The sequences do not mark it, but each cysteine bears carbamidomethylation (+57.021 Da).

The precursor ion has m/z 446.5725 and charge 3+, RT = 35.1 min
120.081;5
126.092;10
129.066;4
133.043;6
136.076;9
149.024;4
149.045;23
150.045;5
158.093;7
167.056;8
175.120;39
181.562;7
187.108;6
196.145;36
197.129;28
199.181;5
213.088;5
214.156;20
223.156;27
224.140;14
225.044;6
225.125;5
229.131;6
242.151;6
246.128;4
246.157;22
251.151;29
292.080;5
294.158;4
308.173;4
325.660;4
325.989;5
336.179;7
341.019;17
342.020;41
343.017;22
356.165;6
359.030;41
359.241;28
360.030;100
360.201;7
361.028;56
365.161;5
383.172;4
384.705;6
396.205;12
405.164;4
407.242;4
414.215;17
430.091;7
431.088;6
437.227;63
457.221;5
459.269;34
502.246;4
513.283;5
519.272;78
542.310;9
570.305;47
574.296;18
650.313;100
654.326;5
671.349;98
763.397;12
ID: HIYVGPPDVNAR, secure, 99%
Formula: C60H92N18O17 | Calculated mass: 1336.6888 Da | Mass error: +5.1 ppm | Cleavages seen: 10 of 11 | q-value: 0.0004 | Species: Saccharomyces cerevisiae
Assigned peaks:
136.076,immonium Y
158.093,y1-NH3
175.120,y1
223.156,a2
229.131,y2-NH3
246.157,y2
251.151,b2
336.179,y6 2+
360.201,y3
384.705,y7 2+
396.205,b3-H2O
414.215,b3
459.269,y4
513.283,b4
542.310,a5
570.305,b5
574.296,y5
654.326,y6-NH3
671.349,y6
Another precursor seems to contribute: QLMCLAR [z=2] - b2 242.151, y3 359.241, y4 519.272, y5 650.313, y6 763.397

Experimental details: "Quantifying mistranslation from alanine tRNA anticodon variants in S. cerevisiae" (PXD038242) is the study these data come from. Organism(s): Saccharomyces cerevisiae. The study measures how much alanine is wrongly incorporated into yeast proteins when cells express one of 57 alanine tRNAs with altered anticodons. Each strain carries a single-copy plasmid with one tRNA variant under doxycycline induction, and the proteome is analysed by LC-MS/MS to detect substitutions of the codon-specified amino acid by alanine. The sample: material: cells; medium: medium lacking leucine and uracil. Digestion: trypsin. Instrument used: Orbitrap Eclipse. Fragmentation used: HCD.